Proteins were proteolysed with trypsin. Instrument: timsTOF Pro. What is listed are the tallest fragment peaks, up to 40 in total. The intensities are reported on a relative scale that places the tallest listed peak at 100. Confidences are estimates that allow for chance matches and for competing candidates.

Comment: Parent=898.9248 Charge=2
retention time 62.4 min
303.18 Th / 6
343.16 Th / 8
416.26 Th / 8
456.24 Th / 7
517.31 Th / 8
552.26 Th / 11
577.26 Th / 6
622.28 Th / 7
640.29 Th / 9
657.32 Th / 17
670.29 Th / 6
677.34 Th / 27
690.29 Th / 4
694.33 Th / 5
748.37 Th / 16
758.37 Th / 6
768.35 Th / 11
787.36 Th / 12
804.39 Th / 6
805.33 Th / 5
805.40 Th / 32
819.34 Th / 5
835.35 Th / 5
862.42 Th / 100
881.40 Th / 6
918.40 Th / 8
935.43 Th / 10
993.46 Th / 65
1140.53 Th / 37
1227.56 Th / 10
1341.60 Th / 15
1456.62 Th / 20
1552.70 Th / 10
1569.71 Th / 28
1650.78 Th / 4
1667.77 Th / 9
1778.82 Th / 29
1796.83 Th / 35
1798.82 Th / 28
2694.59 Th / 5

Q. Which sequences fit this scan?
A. GAVLDNSFMGGAC[Carbamidomethyl]TLQR (99%)

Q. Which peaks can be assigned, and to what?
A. y8 (862.42); y9 (993.46); y10 (1140.53); p (1796.83); y7 (805.40); y14 (1569.71); y5 (677.34); y13 (1456.62); b7 (657.32); y6 (748.37); y12 (1341.60); b8-NH3 (787.36); y14-NH3 (1552.70); b9 (935.43); y11 (1227.56); b7-NH3 (640.29); int LDN (343.16); b9-NH3 (918.40); y4 (517.31); y3 (416.26); b5 (456.24); y2 (303.18); b8 (804.39); y15-H2O (1650.78)

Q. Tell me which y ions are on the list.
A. y2, y3, y4, y5, y6, y7, y8, y9, y10, y11, y12, y13 and y14.

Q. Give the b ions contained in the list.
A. b5, b7, b8 and b9.